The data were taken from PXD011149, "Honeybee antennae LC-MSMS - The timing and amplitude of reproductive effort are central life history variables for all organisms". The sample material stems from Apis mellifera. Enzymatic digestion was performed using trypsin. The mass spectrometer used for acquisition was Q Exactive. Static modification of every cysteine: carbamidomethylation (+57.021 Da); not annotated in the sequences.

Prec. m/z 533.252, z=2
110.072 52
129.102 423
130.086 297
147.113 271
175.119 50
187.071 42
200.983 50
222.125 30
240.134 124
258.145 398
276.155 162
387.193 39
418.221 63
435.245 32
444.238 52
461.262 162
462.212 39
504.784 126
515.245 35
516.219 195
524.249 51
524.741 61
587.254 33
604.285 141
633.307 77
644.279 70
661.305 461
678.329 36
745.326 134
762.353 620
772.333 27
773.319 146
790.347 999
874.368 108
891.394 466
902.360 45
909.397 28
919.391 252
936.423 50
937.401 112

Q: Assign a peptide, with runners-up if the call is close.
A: RFNDAGEEK [near certain, 99%]

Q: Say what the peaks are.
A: 129.102 [y1-18] | 130.086 [y1-17] | 147.113 [y1] | 187.071 [int DA] | 258.145 [y2-18] | 276.155 [y2] | 418.221 [b3] | 516.219 [b4-17] | 524.249 [parent-18^2] | 524.741 [parent-17^2] | 587.254 [b5-17] | 604.285 [b5] | 633.307 [a6] | 644.279 [b6-17] | 661.305 [b6] | 762.353 [a7] | 772.333 [b7-18] | 773.319 [b7-17] | 790.347 [b7] | 891.394 [a8] | 902.360 [b8-17] | 909.397 [y8] | 919.391 [b8]

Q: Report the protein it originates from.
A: ATP synthase subunit alpha (409114, A0A7M7R5I4), residues 225 to 233.

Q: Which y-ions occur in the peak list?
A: y1, y2 and y8.